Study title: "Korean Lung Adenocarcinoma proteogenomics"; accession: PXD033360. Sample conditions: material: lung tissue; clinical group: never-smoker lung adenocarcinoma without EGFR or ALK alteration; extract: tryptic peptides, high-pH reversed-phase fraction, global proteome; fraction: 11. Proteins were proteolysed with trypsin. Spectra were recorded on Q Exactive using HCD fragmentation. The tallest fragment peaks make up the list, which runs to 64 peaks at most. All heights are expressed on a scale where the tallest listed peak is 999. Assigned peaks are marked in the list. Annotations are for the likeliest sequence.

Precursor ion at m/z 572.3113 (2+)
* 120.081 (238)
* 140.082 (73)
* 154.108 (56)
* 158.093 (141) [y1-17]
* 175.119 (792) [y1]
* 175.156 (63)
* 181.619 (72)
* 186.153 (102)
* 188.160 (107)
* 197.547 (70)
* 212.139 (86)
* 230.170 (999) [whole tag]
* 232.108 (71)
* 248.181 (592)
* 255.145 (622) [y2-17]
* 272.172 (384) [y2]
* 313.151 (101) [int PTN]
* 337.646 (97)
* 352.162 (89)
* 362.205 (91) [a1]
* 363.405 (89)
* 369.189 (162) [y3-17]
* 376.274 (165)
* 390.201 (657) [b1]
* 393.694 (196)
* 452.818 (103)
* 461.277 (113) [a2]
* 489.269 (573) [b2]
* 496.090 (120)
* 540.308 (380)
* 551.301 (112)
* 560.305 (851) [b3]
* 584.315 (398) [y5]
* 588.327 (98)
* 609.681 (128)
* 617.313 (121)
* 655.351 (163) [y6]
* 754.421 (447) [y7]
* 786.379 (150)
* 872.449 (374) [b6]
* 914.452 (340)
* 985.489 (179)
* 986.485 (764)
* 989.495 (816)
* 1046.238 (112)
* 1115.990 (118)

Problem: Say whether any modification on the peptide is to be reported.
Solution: Yes. To report: a TMT 6/10/11-plex tag on the N-terminus and carbamidomethylation on C1.

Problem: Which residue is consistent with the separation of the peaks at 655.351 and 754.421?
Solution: Difference 99.070, in line with valine (V) (residue mass 99.068).

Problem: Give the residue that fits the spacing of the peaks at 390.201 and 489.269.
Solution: It works out to 99.068, which fits valine (V) (residue mass 99.068).

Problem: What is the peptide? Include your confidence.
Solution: [+229.1629]-C[+57.0215]VAPTNPR
Estimated confidence: 98%
Alternative assignments: -

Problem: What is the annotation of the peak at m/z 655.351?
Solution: m/z 655.351 is identified as y6, representing the last 6 residues (APTNPR), charge 1+.

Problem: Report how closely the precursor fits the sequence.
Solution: Calculated m/z: 572.3107; error: +1.0 ppm.

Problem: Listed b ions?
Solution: b1, b2, b3 and b6.

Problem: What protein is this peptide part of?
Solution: DNA replication licensing factor MCM6 (MCM6, Q14566), residues 302 to 309.